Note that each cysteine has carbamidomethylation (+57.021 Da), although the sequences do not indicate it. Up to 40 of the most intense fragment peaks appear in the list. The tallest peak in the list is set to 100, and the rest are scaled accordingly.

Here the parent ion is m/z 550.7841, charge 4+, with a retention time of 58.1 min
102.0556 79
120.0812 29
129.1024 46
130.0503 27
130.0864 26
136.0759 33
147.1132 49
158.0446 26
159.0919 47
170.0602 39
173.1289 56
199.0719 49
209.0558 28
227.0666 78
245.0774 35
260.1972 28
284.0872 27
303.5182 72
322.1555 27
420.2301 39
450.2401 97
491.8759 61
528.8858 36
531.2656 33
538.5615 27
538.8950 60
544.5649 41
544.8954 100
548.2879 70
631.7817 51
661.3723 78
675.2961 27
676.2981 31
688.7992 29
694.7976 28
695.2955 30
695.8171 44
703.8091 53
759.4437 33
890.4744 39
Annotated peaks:
759.44	y6
890.47	y7
322.16	a2
102.06	imm. E
120.08	imm. F
136.08	imm. Y
159.09	imm. W
Candidates:
* WYADKDFGTLLMEDVKIR [low, 60%]
* other [low, 40%]

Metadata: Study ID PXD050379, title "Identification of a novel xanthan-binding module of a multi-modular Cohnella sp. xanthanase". The sample derives from Cohnella sp. Sample details: strain: 56 VKM B-36720; genome: JAZDQE000000000; material: culture supernatant (secretome); extract: in-gel tryptic digest. Protease used: trypsin. The peptide ions were fragmented by HCD; the mass spectrometer was Q Exactive HF.